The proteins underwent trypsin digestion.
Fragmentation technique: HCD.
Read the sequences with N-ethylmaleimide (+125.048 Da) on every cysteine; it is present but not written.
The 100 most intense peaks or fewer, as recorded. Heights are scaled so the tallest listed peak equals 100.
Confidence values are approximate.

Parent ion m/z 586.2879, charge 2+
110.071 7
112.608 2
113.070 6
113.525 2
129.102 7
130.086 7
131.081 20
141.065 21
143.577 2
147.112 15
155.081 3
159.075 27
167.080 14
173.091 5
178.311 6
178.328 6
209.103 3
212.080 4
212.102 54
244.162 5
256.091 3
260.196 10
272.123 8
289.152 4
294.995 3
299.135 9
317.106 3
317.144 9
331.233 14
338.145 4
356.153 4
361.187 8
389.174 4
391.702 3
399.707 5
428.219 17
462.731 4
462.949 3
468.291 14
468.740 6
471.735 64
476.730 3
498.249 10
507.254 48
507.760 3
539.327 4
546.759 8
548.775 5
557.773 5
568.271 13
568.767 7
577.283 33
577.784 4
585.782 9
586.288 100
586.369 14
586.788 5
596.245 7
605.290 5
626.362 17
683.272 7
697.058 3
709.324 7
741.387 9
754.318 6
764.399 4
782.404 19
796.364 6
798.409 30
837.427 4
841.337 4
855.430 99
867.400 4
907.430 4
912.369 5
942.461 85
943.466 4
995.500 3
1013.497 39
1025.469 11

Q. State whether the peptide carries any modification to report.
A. The answer is no.

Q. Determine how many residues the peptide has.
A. It has 13 residues.

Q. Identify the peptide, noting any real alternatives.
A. GTASGGDSAHALK
Estimated confidence: 99%
Runners-up: nothing close

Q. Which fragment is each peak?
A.
- imm H, 110.07
- y1-H2O, 129.10
- y1-NH3, 130.09
- a2, 131.08
- b2-H2O, 141.07
- y1, 147.11
- internal TA-H2O, 155.08
- b2, 159.08
- internal TA, 173.09
- internal AH, 209.10
- b3-H2O, 212.10
- y2, 260.20
- a4, 289.15
- b4-H2O, 299.14
- internal SGGD, 317.11
- b4, 317.14
- y3, 331.23
- b5-H2O, 356.15
- y8^2, 399.71
- y9^2, 428.22
- y10-H2O^2, 462.73
- y4, 468.29
- y10^2, 471.74
- y11-H2O^2, 498.25
- y11^2, 507.25
- y11^2 iso1, 507.76
- y5, 539.33
- y12-H2O^2, 548.78
- y12^2, 557.77
- precursor-H2O^2, 577.28
- precursor-H2O^2 iso1, 577.78
- precursor^2, 586.29
- precursor^2 iso1, 586.79
- y6, 626.36
- y7, 741.39
- y8, 798.41
- y9-H2O, 837.43
- b10, 841.34
- y9, 855.43
- b11, 912.37
- y10, 942.46
- y10 iso1, 943.47
- y11, 1013.50
- b12, 1025.47

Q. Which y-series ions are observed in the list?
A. y1, y2, y3, y4, y5, y6, y7, y8, y9, y10, y11 and y12.

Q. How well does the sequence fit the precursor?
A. Calculated m/z 586.2887 implies an error of -1.4 ppm.